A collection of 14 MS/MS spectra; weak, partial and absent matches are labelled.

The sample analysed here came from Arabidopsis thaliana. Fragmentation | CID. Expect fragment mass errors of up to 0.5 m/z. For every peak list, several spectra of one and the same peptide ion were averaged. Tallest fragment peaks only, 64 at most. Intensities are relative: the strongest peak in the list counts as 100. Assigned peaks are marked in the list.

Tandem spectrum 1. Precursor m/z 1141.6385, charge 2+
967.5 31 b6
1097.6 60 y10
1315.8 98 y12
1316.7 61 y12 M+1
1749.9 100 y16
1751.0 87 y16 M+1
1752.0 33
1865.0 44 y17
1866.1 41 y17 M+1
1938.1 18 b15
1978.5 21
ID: [iTRAQ8plex]-IDFSSIFATVNPIIDAVR
Confidence: 90%
Bonds covered: 5 of 17; Residues the ladder does not order: F3-I6, F7-A8, T9-D15, A16-R18

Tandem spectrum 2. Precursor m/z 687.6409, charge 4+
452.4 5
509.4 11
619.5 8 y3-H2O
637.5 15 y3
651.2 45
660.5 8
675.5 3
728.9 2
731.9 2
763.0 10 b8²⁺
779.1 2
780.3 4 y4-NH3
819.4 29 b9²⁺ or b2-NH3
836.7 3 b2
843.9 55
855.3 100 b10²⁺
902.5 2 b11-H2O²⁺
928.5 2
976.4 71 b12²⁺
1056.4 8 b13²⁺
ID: [iTRAQ8plex]-K[iTRAQ8plex]VPFISEDIALEC[Carbamidomethyl]EGK[iTRAQ8plex]
Confidence: 90%
Bonds covered: 5 of 15; Residues the ladder does not order: K1-V2, P3-D8, I9-A10, L11-E12, E14-K16

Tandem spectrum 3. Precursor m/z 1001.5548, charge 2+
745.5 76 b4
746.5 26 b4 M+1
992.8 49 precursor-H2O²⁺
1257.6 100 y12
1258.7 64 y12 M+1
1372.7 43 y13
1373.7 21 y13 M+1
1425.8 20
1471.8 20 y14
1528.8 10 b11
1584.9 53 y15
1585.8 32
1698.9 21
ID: [iTRAQ8plex]-ILVDHSIVEAFGQGGR
Confidence: 60%
Alternative assignments: [iTRAQ8plex]-ILVDHSIVEGFAQGGR 30%
More than one peptide fits the precursor and some of the fragments.

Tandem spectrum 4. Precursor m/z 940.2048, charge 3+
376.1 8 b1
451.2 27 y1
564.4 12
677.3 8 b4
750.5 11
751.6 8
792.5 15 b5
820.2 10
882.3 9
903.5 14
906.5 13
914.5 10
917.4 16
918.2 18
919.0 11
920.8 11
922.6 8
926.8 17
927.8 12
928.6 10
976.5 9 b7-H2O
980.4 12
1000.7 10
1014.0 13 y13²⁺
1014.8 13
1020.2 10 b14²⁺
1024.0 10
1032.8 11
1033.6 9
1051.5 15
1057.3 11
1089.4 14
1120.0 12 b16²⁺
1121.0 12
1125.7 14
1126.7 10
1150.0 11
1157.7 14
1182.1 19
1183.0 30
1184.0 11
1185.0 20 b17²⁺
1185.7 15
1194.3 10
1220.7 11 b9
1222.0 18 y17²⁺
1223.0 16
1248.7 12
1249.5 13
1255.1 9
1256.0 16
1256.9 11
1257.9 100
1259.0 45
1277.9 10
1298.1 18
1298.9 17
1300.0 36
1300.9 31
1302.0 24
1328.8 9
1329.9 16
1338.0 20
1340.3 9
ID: [iTRAQ8plex]-AMAVDTTILGLSK[iTRAQ8plex]EEAEK[iTRAQ8plex]
Confidence: 90%
Bonds covered: 7 of 17; Residues the ladder does not order: M2-V4, T6-L9, G10-E14, E15-A16

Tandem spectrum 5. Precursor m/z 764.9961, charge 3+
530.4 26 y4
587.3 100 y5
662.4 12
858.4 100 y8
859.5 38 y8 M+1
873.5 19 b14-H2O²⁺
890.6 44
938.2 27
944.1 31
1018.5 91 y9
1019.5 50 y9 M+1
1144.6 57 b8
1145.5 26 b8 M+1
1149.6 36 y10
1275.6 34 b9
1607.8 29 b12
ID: [iTRAQ8plex]-SGGEGEC[Carbamidomethyl]YMC[Carbamidomethyl]GDVGHFAR
Confidence: 90%
Bonds covered: 6 of 17; Residues the ladder does not order: S1-Y8, G11-D12, H15-R18

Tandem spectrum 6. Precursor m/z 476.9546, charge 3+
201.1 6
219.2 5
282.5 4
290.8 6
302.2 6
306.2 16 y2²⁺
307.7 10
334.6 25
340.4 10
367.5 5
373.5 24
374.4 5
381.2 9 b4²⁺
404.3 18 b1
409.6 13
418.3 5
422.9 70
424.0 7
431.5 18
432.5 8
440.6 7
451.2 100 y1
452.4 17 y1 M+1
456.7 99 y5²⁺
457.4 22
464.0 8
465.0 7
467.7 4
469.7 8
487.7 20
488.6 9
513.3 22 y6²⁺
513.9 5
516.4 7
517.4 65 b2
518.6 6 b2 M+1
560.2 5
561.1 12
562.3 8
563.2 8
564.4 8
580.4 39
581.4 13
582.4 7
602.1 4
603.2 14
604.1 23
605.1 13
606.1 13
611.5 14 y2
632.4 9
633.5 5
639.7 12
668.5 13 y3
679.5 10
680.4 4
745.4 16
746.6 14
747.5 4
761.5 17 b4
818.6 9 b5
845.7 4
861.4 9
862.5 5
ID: [iTRAQ8plex]-VLPFGC[Carbamidomethyl]K[iTRAQ8plex]
Confidence: 98%
Bonds covered: 5 of 6; Residues the ladder does not order: P3-F4

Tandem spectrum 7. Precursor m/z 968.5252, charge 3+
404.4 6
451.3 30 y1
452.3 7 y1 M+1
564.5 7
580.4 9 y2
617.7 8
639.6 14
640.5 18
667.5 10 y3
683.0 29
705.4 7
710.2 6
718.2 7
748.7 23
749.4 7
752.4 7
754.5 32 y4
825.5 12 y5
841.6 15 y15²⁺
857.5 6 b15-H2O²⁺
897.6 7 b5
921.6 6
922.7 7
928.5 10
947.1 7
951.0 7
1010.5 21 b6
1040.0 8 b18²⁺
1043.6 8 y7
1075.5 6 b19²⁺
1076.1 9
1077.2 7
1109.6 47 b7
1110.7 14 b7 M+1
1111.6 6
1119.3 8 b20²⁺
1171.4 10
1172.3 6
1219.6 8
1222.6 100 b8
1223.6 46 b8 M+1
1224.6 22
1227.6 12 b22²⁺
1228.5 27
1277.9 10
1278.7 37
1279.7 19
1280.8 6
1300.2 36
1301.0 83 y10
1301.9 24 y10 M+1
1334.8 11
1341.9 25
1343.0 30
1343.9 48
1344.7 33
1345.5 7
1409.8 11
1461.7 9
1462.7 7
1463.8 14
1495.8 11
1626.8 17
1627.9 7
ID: [iTRAQ8plex]-NSYDLIVLPGGLGGAEAFASSEK[iTRAQ8plex]
Confidence: 99%
Bonds covered: 11 of 22; Residues the ladder does not order: N1-L5, P9-G13, G14-E16, A17-F18

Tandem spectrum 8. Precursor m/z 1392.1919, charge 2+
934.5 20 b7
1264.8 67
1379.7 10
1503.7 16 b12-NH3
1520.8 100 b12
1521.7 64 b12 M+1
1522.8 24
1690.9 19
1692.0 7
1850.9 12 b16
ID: [iTRAQ8plex]-GTGTANQC[Carbamidomethyl]PTIDGGSETFSFK[iTRAQ8plex]
Confidence: 60%

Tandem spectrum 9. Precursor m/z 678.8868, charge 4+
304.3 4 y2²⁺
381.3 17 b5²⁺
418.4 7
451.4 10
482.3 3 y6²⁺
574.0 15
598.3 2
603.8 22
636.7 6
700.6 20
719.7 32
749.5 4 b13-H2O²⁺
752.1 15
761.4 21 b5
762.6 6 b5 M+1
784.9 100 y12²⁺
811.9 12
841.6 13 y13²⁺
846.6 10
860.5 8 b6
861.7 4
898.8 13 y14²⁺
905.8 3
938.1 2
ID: [iTRAQ8plex]-ALSNAVGNLGLNSAYGDALK[iTRAQ8plex]R
Confidence: 90%
Bonds covered: 7 of 20; Residues the ladder does not order: A1-A5, G10-Y15, G16-L19, K20-R21

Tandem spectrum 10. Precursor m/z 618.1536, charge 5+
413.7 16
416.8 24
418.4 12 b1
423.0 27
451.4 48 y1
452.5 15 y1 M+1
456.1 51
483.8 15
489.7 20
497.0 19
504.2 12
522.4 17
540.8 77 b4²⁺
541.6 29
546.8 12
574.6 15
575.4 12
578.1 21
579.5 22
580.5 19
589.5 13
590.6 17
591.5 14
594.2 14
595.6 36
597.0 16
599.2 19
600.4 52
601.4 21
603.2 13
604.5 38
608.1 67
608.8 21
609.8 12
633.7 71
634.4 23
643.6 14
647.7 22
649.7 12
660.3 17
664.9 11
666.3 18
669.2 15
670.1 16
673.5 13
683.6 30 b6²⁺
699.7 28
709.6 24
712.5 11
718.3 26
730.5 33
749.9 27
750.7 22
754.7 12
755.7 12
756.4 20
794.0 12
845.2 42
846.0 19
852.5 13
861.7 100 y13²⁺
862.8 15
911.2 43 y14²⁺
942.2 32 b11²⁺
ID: [iTRAQ8plex]-IDDK[iTRAQ8plex]WVTDSDVIVGILEEK[iTRAQ8plex]
Confidence: 99%
Bonds covered: 6 of 18; Residues the ladder does not order: D2-K4, T7-V11, I12-E18

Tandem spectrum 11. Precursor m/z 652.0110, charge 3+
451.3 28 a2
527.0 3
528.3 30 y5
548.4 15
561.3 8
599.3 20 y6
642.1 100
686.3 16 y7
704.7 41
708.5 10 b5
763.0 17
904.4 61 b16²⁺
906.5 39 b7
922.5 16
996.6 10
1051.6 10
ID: [iTRAQ8plex]-SSASAVVTFNSANPGLQ
Confidence: 90%
Bonds covered: 6 of 16; Residues the ladder does not order: S1-A5, T8-N10, N13-L16

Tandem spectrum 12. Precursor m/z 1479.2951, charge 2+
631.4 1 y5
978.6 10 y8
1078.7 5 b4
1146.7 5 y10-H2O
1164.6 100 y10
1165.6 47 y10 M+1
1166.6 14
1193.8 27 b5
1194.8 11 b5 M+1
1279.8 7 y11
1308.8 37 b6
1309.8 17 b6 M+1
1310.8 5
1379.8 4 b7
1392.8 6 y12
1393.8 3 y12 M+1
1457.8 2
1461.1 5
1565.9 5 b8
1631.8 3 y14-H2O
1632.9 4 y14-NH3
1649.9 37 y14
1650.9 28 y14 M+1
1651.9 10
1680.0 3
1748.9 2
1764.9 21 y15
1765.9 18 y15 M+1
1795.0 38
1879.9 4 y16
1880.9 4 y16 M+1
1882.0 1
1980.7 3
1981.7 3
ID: [iTRAQ8plex]-ELVK[iTRAQ8plex]DDAWLDGEFISTVQQR
Confidence: 90%
Bonds covered: 9 of 19; Residues the ladder does not order: E1-K4, G11-E12, F13-S15, T16-R20

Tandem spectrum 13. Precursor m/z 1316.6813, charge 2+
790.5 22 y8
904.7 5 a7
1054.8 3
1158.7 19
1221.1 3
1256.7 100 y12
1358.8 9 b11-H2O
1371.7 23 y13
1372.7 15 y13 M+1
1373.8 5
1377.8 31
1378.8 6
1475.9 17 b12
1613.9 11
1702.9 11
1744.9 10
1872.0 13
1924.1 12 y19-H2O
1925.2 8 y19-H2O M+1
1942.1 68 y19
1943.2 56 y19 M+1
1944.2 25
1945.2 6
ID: [iTRAQ8plex]-ALSDAGLTVEDVHMVEVVGSGSR
Confidence: 60%

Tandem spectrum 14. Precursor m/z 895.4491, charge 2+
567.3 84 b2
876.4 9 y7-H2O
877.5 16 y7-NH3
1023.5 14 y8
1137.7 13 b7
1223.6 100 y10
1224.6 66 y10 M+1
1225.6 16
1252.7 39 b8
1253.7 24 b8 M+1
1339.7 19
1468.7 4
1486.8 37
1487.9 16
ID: [iTRAQ8plex]-FDSLEQLDEFSR
Confidence: 90%
Bonds covered: 4 of 11; Residues the ladder does not order: F1-D2, S3-L4, E5-L7, E9-R12